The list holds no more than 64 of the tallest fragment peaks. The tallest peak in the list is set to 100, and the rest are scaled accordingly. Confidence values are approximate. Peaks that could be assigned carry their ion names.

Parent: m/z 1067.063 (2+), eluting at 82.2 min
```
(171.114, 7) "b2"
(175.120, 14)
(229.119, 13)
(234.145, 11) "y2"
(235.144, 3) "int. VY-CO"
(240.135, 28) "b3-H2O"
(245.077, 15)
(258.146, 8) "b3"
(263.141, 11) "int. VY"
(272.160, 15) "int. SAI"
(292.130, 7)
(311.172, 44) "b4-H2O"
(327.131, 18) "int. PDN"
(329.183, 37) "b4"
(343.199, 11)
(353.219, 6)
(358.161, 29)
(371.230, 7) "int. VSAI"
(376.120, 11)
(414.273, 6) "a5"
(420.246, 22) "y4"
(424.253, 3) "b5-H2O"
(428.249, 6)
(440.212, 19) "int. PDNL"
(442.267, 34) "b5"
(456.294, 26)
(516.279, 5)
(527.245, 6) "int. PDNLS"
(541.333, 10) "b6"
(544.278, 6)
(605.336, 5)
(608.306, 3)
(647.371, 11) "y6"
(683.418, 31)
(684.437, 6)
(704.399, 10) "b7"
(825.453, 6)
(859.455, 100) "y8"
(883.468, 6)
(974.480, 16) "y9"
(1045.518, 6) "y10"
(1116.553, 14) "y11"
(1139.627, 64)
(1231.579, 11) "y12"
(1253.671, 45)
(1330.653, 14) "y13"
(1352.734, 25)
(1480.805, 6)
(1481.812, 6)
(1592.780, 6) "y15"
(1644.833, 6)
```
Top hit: AVSAIVYVVDAADPDNLSVSK, probability 99%
Mods: none
Chemical formula: C94H153N23O33
Bond coverage: 15 of 20
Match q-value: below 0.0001
Precursor neutral mass: 2132.111 Da

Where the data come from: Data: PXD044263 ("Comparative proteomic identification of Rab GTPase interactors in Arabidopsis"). Sample from Arabidopsis thaliana. The study sought candidate interactors of post-Golgi Rab GTPases in Arabidopsis roots. GFP-tagged RAB-A5c, RAB-A2a and RAB-G3f were pulled down with anti-GFP beads from crosslinked microsomes, with untagged wild-type Col-0 plants as control, about three replicates per line. Interactor lists were ranked by comparing the proteomes. Experimental condition: strain: Col-0; material: roots; treatment: naphthyl acetic acid; dose: 5 µM; time: 3 days after treatment (17 days growth); medium: 0.3x Murashige and Skoog, 1% sucrose, liquid; extract: anti-GFP co-immunoprecipitation of crosslinked microsomes. Protease: trypsin. Run on Q Exactive.